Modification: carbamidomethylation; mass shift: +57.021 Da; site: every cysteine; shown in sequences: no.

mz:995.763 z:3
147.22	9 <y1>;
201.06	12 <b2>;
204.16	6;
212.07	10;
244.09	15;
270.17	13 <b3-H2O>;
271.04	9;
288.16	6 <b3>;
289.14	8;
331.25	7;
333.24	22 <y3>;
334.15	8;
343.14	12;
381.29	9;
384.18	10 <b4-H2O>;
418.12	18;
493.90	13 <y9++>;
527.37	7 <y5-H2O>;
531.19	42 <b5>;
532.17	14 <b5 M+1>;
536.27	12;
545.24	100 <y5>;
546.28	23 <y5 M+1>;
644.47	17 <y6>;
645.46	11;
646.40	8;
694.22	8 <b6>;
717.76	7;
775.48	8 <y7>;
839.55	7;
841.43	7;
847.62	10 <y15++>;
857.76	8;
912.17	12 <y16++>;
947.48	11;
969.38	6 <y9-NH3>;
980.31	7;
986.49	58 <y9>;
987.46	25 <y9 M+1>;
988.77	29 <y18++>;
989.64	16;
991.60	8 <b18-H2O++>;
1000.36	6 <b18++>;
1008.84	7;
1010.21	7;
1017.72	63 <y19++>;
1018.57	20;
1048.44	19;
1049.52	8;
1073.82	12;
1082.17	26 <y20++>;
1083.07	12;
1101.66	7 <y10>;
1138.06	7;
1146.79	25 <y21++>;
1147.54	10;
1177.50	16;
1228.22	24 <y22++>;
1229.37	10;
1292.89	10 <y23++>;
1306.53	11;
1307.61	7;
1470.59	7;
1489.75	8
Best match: [+42.0106]-ASSNEYEEGPGERESGYDPNMVPDSVK
ID confidence: 99%
Modified residues: acetylation on the N-terminus | Calculated monoisotopic mass: 2984.2618 Da | Bond coverage: 17 of 26 | Observed mass: 2984.267 Da

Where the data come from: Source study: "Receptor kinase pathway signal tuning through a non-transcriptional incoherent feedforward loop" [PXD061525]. organism=Arabidopsis thaliana. Experimental condition: treatment: CLE45 peptide; material: seedlings; dose: 20 nM; time: 2 h treatment; extract: anti-GFP immunoprecipitate, MAKR5 gel band 60-100 kDa. The protease here was trypsin. Instrument used: Orbitrap Fusion. Fragments were measured at unit resolution, so match them within 0.5 m/z.